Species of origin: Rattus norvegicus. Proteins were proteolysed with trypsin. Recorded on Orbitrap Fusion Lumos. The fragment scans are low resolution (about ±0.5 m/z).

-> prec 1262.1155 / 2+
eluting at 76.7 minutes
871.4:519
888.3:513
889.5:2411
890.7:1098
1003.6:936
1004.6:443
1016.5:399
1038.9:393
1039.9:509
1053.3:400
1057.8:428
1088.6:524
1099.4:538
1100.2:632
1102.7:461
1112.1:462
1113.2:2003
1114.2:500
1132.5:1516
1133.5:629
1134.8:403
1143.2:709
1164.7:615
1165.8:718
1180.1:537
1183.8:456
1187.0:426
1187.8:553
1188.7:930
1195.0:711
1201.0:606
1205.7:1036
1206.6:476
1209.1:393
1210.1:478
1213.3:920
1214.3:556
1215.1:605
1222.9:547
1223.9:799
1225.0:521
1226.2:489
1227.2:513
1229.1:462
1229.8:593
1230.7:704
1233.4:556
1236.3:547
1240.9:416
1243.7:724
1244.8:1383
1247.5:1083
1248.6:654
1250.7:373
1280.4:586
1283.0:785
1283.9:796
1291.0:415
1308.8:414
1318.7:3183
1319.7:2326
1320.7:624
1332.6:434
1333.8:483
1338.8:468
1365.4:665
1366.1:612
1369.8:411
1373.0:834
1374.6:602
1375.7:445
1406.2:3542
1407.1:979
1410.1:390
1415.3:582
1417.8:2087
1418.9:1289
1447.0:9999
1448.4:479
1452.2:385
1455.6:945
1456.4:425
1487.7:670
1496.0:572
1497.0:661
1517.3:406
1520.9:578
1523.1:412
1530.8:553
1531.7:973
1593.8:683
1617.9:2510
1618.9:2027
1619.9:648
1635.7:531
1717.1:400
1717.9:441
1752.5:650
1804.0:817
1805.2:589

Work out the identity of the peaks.
889.5 → y8 or b10-NH3
1003.6 → y9
1004.6 → y9 M+1
1088.6 → b12-H2O
1132.5 → y10
1133.5 → y10 M+1
1188.7 → b13-NH3
1205.7 → b13
1206.6 → b13 M+1
1247.5 → y11
1248.6 → y11 M+1
1318.7 → y12
1319.7 → y12 M+1
1417.8 → y13
1418.9 → y13 M+1
1617.9 → y15
1618.9 → y15 M+1
1717.1 → y16
1717.9 → y16 M+1
1804.0 → y17
1805.2 → y17 M+1

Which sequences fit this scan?
VSNSGGSMSVSLVADENPFAQSALR
Est. probability: 99%

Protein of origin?
Gelsolin (Gsn, Q68FP1), residues 301 to 325.

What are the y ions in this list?
y9, y10, y11, y12, y13, y15, y16 and y17.